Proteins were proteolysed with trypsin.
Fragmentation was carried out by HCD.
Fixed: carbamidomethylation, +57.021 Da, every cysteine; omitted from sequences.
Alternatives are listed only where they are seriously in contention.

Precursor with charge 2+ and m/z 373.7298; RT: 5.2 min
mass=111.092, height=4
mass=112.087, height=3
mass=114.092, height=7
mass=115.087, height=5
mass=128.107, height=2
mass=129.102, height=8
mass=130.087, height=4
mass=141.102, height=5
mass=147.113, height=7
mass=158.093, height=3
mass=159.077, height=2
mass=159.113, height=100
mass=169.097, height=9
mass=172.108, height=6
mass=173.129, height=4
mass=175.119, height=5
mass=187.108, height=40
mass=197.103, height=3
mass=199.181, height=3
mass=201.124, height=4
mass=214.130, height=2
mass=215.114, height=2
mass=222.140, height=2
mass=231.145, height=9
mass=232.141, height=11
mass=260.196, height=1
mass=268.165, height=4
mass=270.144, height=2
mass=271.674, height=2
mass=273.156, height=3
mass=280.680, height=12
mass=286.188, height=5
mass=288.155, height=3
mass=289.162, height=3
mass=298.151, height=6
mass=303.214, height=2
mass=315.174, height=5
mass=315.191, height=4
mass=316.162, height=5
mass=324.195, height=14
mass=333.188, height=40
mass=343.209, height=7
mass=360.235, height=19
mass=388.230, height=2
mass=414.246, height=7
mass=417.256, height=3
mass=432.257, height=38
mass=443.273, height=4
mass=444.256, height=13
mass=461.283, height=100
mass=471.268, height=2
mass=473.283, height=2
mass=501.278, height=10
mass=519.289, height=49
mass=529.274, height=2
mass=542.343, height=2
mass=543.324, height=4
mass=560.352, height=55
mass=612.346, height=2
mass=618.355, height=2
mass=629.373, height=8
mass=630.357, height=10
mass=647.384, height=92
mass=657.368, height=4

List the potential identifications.
VSVTGRK 99%

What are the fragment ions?
112.09 immonium R-NH3, 129.10 y1-H2O, 130.09 y1-NH3, 147.11 y1, 159.08 int. TG, 159.11 a2, 169.10 b2-H2O, 173.13 int. VT-CO, 187.11 b2, 201.12 int. VT, 214.13 int. GR, 222.14 y4-H2O^2+, 231.15 y4^2+, 268.17 b3-H2O, 270.14 int. SVT-H2O, 271.67 y5-H2O^2+, 280.68 y5^2+, 286.19 y2-NH3, 288.16 int. SVT, 303.21 y2, 315.19 y6-H2O^2+, 324.20 y6^2+, 343.21 y3-NH3, 360.24 y3, 414.25 int. VTGR, 443.27 y4-H2O, 444.26 y4-NH3, 461.28 y4, 542.34 y5-H2O, 543.32 y5-NH3, 560.35 y5, 629.37 y6-H2O, 630.36 y6-NH3, 647.38 y6

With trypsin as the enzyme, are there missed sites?
1 found, after R6.

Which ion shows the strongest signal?
You are looking at a2 at m/z 159.113, which corresponds to the first 2 residues (VS), charge 1+, minus CO.